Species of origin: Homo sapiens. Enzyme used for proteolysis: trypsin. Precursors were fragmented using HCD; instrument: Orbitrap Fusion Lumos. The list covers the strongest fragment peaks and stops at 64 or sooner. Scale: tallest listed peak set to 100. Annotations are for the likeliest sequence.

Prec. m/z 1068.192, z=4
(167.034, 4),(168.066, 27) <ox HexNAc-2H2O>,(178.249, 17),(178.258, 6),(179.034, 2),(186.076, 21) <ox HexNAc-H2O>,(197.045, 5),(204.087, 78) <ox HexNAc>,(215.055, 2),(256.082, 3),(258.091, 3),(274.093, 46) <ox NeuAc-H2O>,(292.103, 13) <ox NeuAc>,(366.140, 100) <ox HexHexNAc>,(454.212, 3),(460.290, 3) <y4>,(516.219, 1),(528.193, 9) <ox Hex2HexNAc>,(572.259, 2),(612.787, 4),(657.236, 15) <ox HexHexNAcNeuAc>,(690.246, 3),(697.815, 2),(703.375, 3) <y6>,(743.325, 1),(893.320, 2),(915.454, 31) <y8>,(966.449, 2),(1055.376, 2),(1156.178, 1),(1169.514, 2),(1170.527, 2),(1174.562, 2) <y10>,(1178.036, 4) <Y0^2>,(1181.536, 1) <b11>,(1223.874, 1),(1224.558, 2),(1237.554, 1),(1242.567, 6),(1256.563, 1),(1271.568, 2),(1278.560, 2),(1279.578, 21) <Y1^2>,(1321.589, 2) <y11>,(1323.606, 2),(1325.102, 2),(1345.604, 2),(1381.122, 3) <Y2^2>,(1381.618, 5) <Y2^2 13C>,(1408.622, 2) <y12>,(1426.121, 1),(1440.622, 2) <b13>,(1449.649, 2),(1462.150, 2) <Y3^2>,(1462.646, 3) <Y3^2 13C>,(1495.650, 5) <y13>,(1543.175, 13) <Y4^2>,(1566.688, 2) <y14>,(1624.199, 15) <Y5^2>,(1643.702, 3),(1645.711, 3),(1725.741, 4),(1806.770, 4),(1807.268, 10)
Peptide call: GLTFQQN[+1913.6770]ASSM[+15.9949]C[+57.0215]VPDQDTAIR as its M+1 isotope
Estimated probability: 90%
Other candidates: none
Monoisotopic mass: 4267.7401 Da; Matched intensity: 79%; Bonds covered: 8 of 20; Residues the ladder does not order: G1-N7, C12-V13, P14-D15, Q16-D17, T18-R21